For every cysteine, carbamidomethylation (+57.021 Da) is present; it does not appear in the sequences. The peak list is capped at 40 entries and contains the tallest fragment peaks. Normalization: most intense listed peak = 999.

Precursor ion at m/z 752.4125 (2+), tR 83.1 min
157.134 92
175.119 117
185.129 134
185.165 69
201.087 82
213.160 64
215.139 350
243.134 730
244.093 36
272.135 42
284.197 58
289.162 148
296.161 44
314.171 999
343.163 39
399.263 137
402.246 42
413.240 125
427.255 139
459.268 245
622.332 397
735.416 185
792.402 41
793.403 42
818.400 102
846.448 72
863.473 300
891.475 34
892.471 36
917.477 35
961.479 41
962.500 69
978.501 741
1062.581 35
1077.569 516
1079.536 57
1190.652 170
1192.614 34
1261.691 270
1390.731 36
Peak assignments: y(1) 175.119; y(2) 289.162; y(3) 402.246; y(4) 459.268; y(5) 622.332; y(6) 735.416; y(7) 863.473; y(8) 978.501; y(9) 1077.569; y(10) 1190.652; y(11) 1261.691; y(12) 1390.731; b(2) 243.134; b(3) 314.171; b(4) 427.255; y(2)-NH3 272.135; y(7)-NH3 846.448; y(8)-NH3 961.479; b(3)-H2O 296.161; a(2) 215.139; a(4) 399.263; internal AL-CO 157.134; internal AL 185.129; internal LV-CO 185.165; internal EA 201.087; internal LV 213.160; internal DQ 244.093; internal ALV 284.197; internal VDQ 343.163; internal EALV 413.240
Best hit: IEALVDQIYGINR
Confidence: low, 50%
Runners-up: IEALVDQLYGINR (low, 50%)
Precursor neutral mass: 1502.810 Da

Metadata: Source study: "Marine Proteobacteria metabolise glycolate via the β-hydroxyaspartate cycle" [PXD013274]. The origin of the sample is Paracoccus denitrificans PD1222. Conditions of this sample: strain: PD1222; material: cells; time: mid-exponential phase; extract: SDS lysate, tryptic peptides (SP3). The proteins had been digested by trypsin. Data were collected on Q Exactive.